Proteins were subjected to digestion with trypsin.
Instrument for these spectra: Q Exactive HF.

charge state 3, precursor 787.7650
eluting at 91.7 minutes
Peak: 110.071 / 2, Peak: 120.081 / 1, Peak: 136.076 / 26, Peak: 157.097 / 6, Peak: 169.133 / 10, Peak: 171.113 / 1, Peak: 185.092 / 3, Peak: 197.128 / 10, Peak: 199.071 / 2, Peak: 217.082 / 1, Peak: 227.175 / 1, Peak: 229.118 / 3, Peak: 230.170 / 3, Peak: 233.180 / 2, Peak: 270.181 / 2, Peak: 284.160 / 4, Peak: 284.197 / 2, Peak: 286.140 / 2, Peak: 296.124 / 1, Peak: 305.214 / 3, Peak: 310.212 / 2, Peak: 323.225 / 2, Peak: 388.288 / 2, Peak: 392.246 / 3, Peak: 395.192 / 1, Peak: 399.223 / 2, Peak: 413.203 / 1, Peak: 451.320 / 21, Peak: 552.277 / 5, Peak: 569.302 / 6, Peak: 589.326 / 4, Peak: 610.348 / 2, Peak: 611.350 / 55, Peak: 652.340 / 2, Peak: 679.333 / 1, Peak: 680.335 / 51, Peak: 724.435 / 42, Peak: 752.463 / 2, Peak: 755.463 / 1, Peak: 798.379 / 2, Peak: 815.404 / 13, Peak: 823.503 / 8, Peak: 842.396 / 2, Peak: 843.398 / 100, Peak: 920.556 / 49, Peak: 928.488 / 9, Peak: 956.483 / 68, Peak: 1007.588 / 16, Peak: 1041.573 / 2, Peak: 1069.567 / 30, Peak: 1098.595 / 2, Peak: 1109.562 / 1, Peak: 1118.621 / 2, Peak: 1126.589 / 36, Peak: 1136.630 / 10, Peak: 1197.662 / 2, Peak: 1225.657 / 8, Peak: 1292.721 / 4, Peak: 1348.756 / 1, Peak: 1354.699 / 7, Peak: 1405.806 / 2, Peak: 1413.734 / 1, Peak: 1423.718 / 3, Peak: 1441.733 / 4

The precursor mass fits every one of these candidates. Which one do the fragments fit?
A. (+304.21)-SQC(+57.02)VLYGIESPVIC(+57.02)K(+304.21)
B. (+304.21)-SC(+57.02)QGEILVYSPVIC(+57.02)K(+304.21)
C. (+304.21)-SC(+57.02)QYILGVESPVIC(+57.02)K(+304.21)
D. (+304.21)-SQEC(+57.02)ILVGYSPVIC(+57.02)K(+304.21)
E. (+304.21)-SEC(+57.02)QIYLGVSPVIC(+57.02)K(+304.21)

Choice C, (+304.21)-SC(+57.02)QYILGVESPVIC(+57.02)K(+304.21).

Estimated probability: 99%
Identified fragments:
843.40 → b4
956.48 → b5
611.35 → y2
680.34 → b3
920.56 → y5
724.44 → y3
1126.59 → b7
1069.57 → b6
136.08 → immonium Y
451.32 → y1
1007.59 → y6
815.40 → a4
169.13 → int PV-CO
197.13 → int PV
1136.63 → y7
928.49 → a5
823.50 → y4
1225.66 → b8
1354.70 → b9
157.10 → int GV
552.28 → b2
284.16 → int SPV
1292.72 → y9
1441.73 → b10
305.21 → intact tag
392.25 → b1
1423.72 → b10-H2O
185.09 → int SP
229.12 → int VE
652.34 → a3
199.07 → int ES-H2O
284.20 → int ILG
1118.62 → y7-H2O
310.21 → int PVI
1197.66 → a8
1405.81 → y10
1041.57 → a6
286.14 → int GVE
270.18 → int LGV
1098.60 → a7
399.22 → int LGVE
217.08 → int ES
1413.73 → a10
171.11 → int LG
1109.56 → b7-NH3
227.18 → int IL
413.20 → int VESP